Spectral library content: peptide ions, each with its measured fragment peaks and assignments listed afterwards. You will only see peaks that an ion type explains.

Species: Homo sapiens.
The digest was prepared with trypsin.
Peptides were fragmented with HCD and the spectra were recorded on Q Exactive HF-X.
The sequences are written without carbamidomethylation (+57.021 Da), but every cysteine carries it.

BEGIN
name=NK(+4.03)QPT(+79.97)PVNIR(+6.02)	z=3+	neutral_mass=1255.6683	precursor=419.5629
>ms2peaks
(230.143 71) (b2-NH3)
(247.169 105) (b2)
(278.162 57) (b5-H3PO4^2)
(294.222 135) (y2)
(302.697 300) (y5^2)
(344.217 69) (y6-H3PO4^2)
(357.222 90) (b3-H2O)
(375.228 334) (b3)
(386.904 157) (p-H3PO4^3)
(391.240 127) (y3-NH3)
(392.742 61) (y7-H3PO4^2)
(408.266 999) (y3)
(456.772 80) (y8-H3PO4^2)
(507.335 589) (y4)
(522.831 163) (y9-H3PO4^2)
(555.319 59) (b5-H3PO4)
(587.365 50) (y5-NH3)
(604.388 814) (y5)
(687.423 140) (y6-H3PO4)
(784.477 711) (y7-H3PO4)
END
ID confidence: 0.99